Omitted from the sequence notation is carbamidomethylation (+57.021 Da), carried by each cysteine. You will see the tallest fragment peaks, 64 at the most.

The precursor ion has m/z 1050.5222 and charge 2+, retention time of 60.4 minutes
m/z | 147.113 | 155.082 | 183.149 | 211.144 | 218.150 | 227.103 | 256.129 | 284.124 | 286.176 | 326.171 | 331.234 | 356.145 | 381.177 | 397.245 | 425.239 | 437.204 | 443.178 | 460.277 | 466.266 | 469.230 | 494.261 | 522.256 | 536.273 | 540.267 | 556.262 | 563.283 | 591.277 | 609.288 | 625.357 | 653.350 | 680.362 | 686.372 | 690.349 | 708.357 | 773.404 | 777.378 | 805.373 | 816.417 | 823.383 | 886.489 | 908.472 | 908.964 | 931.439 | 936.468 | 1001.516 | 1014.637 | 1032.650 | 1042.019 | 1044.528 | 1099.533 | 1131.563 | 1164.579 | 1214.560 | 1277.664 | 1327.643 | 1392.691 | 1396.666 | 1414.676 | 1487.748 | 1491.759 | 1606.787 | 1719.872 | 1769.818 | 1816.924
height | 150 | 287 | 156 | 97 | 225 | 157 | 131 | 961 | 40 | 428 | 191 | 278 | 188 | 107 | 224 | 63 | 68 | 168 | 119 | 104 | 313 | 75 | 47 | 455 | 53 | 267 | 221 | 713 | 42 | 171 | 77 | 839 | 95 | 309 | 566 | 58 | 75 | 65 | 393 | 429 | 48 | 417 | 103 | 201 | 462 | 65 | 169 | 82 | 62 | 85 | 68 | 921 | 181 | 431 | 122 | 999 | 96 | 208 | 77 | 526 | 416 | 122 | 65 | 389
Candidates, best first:
- PGEPLDVDIYDLSPEELAK | 99%
Precursor mass error: -0.6 ppm
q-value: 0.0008
Precursor neutral mass: 2099.030 Da
Cleavage: one end was not made by the enzyme
Fragment matches: 147.113 y1; 155.082 b2; 183.149 int(PL-CO); 211.144 int(PL); 218.150 y2; 227.103 int(EP); 256.129 a3; 284.124 b3; 326.171 int(PLD); 331.234 y3; 356.145 int(PEE); 381.177 b4; 425.239 int(PLDV); 443.178 int(SPEE); 460.277 y4; 466.266 a5; 469.230 int(PEEL); 494.261 b5; 540.267 int(PLDVD); 591.277 b6-H2O; 609.288 b6; 653.350 int(PLDVDI); 680.362 a7; 686.372 y6; 690.349 b7-H2O; 708.357 b7; 773.404 y7; 805.373 b8-H2O; 823.383 b8; 886.489 y8; 908.472 a9; 908.964 y16 2+; 936.468 b9; 1001.516 y9; 1042.019 precursor-NH3 2+; 1099.533 b10; 1164.579 y10; 1214.560 b11; 1277.664 y11; 1327.643 b12; 1392.691 y12; 1396.666 b13-H2O; 1414.676 b13; 1491.759 y13; 1606.787 y14; 1719.872 y15; 1769.818 b16; 1816.924 y16

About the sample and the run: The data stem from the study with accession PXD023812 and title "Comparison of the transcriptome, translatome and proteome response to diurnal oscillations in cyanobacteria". The sample analysed here came from Synechocystis sp. PCC 6803 substr. GT-I. Proteins were proteolysed with trypsin. Mass spectrometer: Q Exactive HF. Fragmentation method: HCD.